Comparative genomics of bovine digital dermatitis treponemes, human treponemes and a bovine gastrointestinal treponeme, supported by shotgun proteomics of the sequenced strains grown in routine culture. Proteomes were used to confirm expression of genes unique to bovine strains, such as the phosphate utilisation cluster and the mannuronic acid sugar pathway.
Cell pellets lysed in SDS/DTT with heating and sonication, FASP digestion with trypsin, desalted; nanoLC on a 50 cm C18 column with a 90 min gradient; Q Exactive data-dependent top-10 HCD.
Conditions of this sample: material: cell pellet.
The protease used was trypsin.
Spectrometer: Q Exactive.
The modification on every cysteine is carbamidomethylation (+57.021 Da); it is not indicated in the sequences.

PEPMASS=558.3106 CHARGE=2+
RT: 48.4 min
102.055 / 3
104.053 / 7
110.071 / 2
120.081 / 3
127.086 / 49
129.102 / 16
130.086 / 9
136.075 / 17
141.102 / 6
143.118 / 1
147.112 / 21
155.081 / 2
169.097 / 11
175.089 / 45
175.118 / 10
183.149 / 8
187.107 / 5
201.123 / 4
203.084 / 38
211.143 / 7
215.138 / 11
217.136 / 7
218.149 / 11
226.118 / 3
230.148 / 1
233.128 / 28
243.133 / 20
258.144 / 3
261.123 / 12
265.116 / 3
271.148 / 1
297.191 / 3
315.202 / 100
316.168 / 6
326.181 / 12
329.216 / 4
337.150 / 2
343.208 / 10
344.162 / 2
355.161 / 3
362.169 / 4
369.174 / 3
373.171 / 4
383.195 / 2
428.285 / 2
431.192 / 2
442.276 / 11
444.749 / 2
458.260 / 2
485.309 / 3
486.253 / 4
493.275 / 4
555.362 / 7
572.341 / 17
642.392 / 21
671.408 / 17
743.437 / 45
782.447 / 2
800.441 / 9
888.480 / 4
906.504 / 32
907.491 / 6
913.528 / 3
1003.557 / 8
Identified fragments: 147.11: y1 +K, 218.15: y2 +A, 315.20: y3 +P, 428.29: y4 +I, 485.31: y5 +G, 572.34: y6 +S, 671.41: y7 +V, 800.44: y8 +E, 913.53: y9 +L, 203.08: b2 +AM, 316.17: b3 +L, 129.10: y1-H2O, 130.09: y1-NH3, 201.12: y2-NH3, 297.19: y3-H2O, 175.09: a2, 141.10: internal PA-CO, 169.10: internal PA, 187.11: internal VS, 215.14: internal LE-CO, 243.13: internal LE, 258.14: internal SGI, 373.17: internal EVSG, 102.06: imm. E, 104.05: imm. M
Proposed sequence: AMLEVSGIPAK (0.99)
Monoisotopic mass: 1114.6056 Da
Precursor error: +0.9 ppm
Matched intensity: 52%
From protein: M18 family aminopeptidase (HMPREF9195_00291, A0AA87NTB6)
Likely co-fragmented peptide: IPYTSIVPAR/2 at m/z 558.83, with 175.12: y1, 211.14: b2, 343.21: y3, 442.28: y4, 555.36: y5, 642.39: y6, 743.44: y7, 906.50: y8, 1003.56: y9